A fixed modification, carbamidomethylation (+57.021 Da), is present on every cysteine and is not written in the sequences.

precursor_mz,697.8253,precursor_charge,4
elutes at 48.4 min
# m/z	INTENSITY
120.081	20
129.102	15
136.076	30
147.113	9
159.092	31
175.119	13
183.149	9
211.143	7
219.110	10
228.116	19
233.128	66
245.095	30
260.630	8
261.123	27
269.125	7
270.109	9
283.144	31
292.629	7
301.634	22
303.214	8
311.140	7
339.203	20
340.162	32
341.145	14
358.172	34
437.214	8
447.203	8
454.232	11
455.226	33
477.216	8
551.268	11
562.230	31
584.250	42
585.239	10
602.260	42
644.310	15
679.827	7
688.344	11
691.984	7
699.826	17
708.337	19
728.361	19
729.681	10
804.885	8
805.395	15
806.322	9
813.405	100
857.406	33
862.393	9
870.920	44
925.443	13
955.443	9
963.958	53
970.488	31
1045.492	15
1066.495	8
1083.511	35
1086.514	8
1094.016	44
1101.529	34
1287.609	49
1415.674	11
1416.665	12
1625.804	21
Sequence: QGTAPM[Oxidation]PYWDPLQWMIEQCHKR (prob. 99%)
PTMs: oxidation on M6 | Formula: C124H182N34O34S3 | Calculated monoisotopic mass: 2787.2720 Da | Precursor error: +0.0 ppm | Share of listed intensity explained: 83% | Bonds covered: 15 of 21 | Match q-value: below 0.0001 | Stretches of unproven order: Q1-A4, P11-L12, Q18-H20
Explained peaks: Y immonium = 136.076 | W immonium = 159.092 | y1 = 175.119 | internal PL-28 = 183.149 | internal PL = 211.143 | internal PY-28 = 233.128 | internal PM[Oxidation] = 245.095 | internal PY = 261.123 | b3-18 = 269.125 | b3-17 = 270.109 | y2 = 303.214 | internal PLQ = 339.203 | b4-18 = 340.162 | b4-17 = 341.145 | b4 = 358.172 | b5-18 = 437.214 | internal PYW = 447.203 | internal DPLQ = 454.232 | b5 = 455.226 | y8(2+) = 551.268 | internal PYWD = 562.230 | b6-18 = 584.250 | b6-17 = 585.239 | b6 = 602.260 | y9(2+) = 644.310 | y10-17(2+) = 699.826 | y10(2+) = 708.337 | y5 = 728.361 | y16(3+) = 729.681 | y12-17(2+) = 804.885 | internal PM[Oxidation]PYWD = 806.322 | y12(2+) = 813.405 | y6 = 857.406 | y13(2+) = 870.920 | y14-17(2+) = 955.443 | y14(2+) = 963.958 | y7 = 970.488 | y15(2+) = 1045.492 | y8-18 = 1083.511 | y16(2+) = 1094.016 | y8 = 1101.529 | y9 = 1287.609 | y10 = 1415.674 | y10 iso1 = 1416.665 | y12 = 1625.804

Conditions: The biological material was derived from Prevotella intermedia ATCC 25611 = DSM 20706. Recorded for this sample: strain: ATCC 25611. The protein sample was treated with trypsin for digestion. MS used: Orbitrap Fusion Lumos.